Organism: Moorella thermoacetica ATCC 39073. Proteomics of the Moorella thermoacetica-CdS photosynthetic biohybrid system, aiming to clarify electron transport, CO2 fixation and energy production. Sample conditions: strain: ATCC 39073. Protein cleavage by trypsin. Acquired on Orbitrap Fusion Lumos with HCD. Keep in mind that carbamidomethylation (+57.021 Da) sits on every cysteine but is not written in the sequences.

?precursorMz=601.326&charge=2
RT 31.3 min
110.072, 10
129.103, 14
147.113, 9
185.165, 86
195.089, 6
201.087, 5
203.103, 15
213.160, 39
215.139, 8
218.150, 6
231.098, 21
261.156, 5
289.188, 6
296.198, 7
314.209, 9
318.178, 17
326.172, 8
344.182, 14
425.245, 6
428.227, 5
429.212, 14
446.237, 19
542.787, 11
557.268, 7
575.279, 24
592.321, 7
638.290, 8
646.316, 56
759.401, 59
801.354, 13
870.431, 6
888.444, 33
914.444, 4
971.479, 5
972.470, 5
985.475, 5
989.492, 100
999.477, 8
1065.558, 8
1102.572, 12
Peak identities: 147.11 -> y(1) +K, 261.16 -> y(2) +N, 318.18 -> y(3) +G, 446.24 -> y(4) +Q, 575.28 -> y(5) +E, 646.32 -> y(6) +A, 759.40 -> y(7) +L, 888.44 -> y(8) +E, 989.49 -> y(9) +T, 1102.57 -> y(10) +L, 213.16 -> b(2) +VL, 314.21 -> b(3) +T, 129.10 -> y(1)-H2O, 428.23 -> y(4)-H2O, 429.21 -> y(4)-NH3, 557.27 -> y(5)-H2O, 870.43 -> y(8)-H2O, 971.48 -> y(9)-H2O, 972.47 -> y(9)-NH3, 542.79 -> y(10)-H2O²⁺, 296.20 -> b(3)-H2O, 425.25 -> b(4)-H2O, 185.17 -> a(2), 592.32 -> parent-H2O²⁺, 201.09 -> int(AE), 203.10 -> int(TE-CO), 215.14 -> int(LT), 231.10 -> int(TE), 326.17 -> int(LTE-H2O), 344.18 -> int(LTE)
Leading candidate: VLTELAEQGNK
ID confidence: 99%
Mods: none
Elemental formula: C51H88N14O19
Explained intensity: 89%
Bond coverage: 10 of 10
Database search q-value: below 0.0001
Probable co-eluting peptide: HGSLENYIAAK, 2+, precursor 601.81. Ions: 195.09 -> b(2), 218.15 -> y(2), 289.19 -> y(3), 638.29 -> b(6), 801.35 -> b(7), 914.44 -> b(8), 985.48 -> b(9), 1065.56 -> y(10)